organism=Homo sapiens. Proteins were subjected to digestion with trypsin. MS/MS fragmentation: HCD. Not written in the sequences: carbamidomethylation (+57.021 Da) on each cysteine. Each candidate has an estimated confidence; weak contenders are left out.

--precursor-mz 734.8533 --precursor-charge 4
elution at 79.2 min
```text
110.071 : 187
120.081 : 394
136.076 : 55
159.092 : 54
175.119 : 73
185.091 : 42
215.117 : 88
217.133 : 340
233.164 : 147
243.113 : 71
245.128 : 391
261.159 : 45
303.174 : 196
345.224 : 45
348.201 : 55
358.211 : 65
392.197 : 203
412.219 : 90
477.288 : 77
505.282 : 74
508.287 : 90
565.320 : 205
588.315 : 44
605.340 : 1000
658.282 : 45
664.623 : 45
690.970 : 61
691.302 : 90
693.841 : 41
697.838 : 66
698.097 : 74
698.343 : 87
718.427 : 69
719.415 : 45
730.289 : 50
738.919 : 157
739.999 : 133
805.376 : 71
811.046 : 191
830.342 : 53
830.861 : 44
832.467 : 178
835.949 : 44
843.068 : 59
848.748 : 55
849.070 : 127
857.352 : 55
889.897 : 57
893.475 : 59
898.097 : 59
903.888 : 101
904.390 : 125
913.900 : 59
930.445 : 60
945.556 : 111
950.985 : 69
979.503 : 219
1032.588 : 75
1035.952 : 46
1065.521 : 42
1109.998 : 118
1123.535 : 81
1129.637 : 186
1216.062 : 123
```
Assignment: FPFIGEDDNDDGHPLHPSLNIPYGIR with an M+1 precursor
Probability correct: 0.85
Lower-ranked matches: FPFIGEDDN[Deamidated]DDGHPLHPSLNIPYGIR, 0.05
Calculated mass: 2934.3937 Da
Explained intensity: 75%
Backbone bonds with an ion: 17 of 25
Observed mass: 2935.384 Da (M+1 peak)
Peak annotations, taking the likeliest candidate: y5 at 605.340 | imm F at 120.081 | b2 at 245.128 | a2 at 217.133 | y10^2+ at 565.320 | b3 at 392.197 | y5^2+ at 303.174 | y22^3+ at 811.046 | imm H at 110.071 | y10 at 1129.637 | y7 at 832.467 | y13^2+ at 738.919 | internal-FI-CO at 233.164 | b20^3+ at 739.999 | b16^2+ isotope at 904.390 | y22^2+ at 1216.062 | y8 at 945.556 | b16^2+ at 903.888 | internal-PSLN at 412.219 | y4 at 508.287 | a4 at 477.288 | y9 at 1032.588 | b4 at 505.282 | y1 at 175.119 | y17^2+ at 950.985 | y6 at 718.427 | y25^4+ at 697.838 | internal-PFI at 358.211 | y16^2+ at 893.475 | internal-HPL at 348.201 | y23^3+ at 848.748 | imm Y at 136.076 | b13^2+ at 730.289 | internal-FI at 261.159 | y3 at 345.224 | y5-NH3 at 588.315 | internal-PS at 185.091 | y19^2+ at 1065.521